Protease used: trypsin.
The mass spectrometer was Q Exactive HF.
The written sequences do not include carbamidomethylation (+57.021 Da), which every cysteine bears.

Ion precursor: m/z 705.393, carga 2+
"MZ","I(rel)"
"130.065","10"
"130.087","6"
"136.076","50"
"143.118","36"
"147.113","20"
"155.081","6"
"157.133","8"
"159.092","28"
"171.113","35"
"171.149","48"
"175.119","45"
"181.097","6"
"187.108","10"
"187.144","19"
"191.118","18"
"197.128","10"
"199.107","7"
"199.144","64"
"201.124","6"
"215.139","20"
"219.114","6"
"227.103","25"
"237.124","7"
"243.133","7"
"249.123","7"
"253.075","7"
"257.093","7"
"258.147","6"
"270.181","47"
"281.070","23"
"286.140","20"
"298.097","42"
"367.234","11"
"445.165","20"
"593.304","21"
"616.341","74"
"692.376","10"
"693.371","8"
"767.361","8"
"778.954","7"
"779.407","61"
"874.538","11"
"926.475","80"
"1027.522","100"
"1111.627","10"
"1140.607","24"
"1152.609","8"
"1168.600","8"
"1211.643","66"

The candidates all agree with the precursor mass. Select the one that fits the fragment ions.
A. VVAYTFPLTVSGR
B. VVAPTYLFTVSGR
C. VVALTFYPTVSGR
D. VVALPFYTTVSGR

Option C. In terms of matched b and y ions, the counts are 5 for A, 6 for B, 9 for C and 6 for D.

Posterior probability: 0.99
Fragment annotation:
mz,ion
136.08,imm Y
143.12,int VA-CO
171.11,int VA
171.15,a2
175.12,y1
181.10,int PT-H2O
187.11,int VS
187.14,int LT-CO
197.13,int LT-H2O
199.11,int PT
199.14,b2
201.12,int TV
215.14,int LT
249.12,int TF
270.18,b3
616.34,y6
779.41,y7
926.48,y8
1027.52,y9
1140.61,y10
1211.64,y11